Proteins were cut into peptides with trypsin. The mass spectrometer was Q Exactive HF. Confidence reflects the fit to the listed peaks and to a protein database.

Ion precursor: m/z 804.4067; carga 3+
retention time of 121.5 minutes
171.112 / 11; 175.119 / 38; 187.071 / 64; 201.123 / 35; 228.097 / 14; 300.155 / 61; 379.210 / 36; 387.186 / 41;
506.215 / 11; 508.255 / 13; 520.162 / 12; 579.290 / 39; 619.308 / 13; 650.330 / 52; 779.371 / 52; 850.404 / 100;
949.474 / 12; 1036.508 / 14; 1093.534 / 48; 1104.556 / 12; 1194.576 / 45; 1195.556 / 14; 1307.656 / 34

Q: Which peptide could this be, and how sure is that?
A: DALSPTSGYLVLTGSVAEAAEGFR
How sure: confident

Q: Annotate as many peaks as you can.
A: 171.112 int. VA, 175.119 y1, 187.071 b2, 201.123 int. LS, 300.155 b3, 379.210 y3, 387.186 b4, 508.255 y4, 579.290 y5, 619.308 int. PTSGYL, 650.330 y6, 779.371 y7, 850.404 y8, 949.474 y9, 1036.508 y10, 1093.534 y11, 1104.556 b11, 1194.576 y12, 1307.656 y13